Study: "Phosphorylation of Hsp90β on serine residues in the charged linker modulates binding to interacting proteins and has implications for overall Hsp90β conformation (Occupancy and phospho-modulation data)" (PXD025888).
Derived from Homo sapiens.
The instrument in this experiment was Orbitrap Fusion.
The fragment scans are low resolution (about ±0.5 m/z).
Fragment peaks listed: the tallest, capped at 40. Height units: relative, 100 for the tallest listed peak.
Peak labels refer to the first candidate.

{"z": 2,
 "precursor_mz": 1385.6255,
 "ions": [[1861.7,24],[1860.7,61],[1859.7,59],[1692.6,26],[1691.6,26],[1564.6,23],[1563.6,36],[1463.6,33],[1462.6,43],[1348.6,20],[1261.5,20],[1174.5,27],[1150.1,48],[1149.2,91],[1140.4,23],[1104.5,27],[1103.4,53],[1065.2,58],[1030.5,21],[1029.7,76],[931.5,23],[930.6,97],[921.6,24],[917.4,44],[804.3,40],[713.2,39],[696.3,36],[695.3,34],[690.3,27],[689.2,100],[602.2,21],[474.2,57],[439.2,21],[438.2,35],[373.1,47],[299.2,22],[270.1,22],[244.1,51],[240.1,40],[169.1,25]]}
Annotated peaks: {"299.2": "y2 +NR[Label:13C(6)15N(4)]", "602.2": "y5 +SSE", "689.2": "y6 +S", "804.3": "y7 +D", "917.4": "y8 +L", "1103.4": "y9 +W", "1174.5": "y10 +A", "1261.5": "y11 +S", "1348.6": "y12 +S", "1462.6": "y14 +GG", "1563.6": "y15 +T", "1691.6": "y17 +GA", "1859.7": "y19 +PA", "930.6": "y19²⁺", "1029.7": "y21²⁺ +PT", "1065.2": "y22²⁺ +A", "1149.2": "y24²⁺ +PA", "244.1": "b2 +NE", "373.1": "b3 +E", "474.2": "b4 +T", "713.2": "b7 +PAA", "921.6": "y19-H2O²⁺", "695.3": "b7-H2O", "696.3": "b7-NH3", "690.3": "y6 M+1", "1104.5": "y9 M+1", "1463.6": "y14 M+1", "1564.6": "y15 M+1", "1692.6": "y17 M+1", "1860.7": "y19 M+1"}
Sequence: NEETPAAPTPAGATGGSSAWLDSSSENR[Label:13C(6)15N(4)]
How sure: very strong
Bonds covered: 18 of 27; Protein match: Mitochondrial antiviral-signaling protein (MAVS, Q7Z434); Neutral mass: 2769.236 Da